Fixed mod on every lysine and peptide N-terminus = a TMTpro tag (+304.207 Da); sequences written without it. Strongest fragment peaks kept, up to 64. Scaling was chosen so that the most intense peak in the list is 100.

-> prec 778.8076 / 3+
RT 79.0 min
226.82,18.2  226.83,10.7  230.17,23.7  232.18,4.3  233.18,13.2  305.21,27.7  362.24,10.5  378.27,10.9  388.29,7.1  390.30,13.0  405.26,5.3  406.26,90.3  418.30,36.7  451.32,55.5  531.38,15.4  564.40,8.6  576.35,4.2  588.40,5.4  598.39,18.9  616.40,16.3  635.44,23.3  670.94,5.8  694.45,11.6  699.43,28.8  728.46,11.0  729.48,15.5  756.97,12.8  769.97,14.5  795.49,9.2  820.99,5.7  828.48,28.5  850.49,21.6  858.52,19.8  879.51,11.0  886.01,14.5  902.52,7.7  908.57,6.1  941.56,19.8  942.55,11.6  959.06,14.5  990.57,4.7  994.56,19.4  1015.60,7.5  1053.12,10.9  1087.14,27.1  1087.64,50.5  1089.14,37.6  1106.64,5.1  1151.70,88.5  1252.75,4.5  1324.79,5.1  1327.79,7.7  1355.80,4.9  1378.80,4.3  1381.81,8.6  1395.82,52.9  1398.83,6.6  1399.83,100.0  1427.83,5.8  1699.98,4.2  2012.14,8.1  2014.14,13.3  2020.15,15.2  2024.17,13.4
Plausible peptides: {"IIYTLKDEDAIK": "99%"}
Formula: C89[13C]21H183N17[15N]6O30
Theoretical neutral mass: 2333.4028 Da
Backbone bonds with an ion: 10 of 11
Protein match: DUF4286 domain-containing protein (Bd0698, Q6MPZ0)
Protein's organism: Bdellovibrio bacteriovorus
Stretches of unproven order: E8-D9
Fragment matches: 305.21 intact tag | 390.30 a1 | 418.30 b1 | 451.32 y1 | 531.38 b2 | 564.40 y2 | 635.44 y3 | 670.94 b6++ | 694.45 b3 | 728.46 b7++ | 795.49 b4 | 820.99 y9++ | 850.49 b9++ | 879.51 y5 | 886.01 b10++ | 902.52 y10++ | 908.57 b5 | 942.55 b11++ | 959.06 y11++ | 1699.98 b9
Another precursor seems to contribute: TPLLETFK, 2+, precursor 778.98. Ions: 598.39 y2 | 616.40 b3 | 699.43 y3 | 729.48 b4 | 828.48 y4 | 858.52 b5 | 941.56 y5 | 1106.64 b7 | 1151.70 y7

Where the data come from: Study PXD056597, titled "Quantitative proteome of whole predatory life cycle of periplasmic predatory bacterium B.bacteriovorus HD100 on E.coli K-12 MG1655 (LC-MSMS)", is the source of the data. The biological material was derived from Bdellovibrio bacteriovorus HD100. Recorded for this sample: strain: HD100 and K-12 MG1655; material: cell pellet; genotype: wild type; medium: Ca/HEPES buffer. Digestion: trypsin. The instrument was Orbitrap Fusion Lumos.